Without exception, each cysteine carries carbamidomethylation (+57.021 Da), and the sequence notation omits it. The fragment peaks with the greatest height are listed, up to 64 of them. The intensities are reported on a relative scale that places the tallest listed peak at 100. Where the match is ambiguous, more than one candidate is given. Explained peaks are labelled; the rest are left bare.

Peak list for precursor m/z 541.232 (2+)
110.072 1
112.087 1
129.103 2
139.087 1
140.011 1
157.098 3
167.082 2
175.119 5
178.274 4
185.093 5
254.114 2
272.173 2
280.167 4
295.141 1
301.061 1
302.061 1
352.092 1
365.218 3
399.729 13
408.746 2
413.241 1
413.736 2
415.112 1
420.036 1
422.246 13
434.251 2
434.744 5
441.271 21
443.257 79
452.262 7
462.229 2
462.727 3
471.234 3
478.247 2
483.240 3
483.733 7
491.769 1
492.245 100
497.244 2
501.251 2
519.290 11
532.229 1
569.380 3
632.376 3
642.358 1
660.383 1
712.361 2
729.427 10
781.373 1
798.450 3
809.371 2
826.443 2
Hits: no reliable match
Measured neutral mass: 1080.449 Da

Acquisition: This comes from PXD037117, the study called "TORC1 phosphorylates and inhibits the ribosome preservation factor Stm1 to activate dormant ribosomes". The study's record names Saccharomyces cerevisiae and Homo sapiens. Experimental condition: extract: phosphopeptides (Fe(III)-IMAC enrichment). Spectrometer: Orbitrap Fusion Lumos.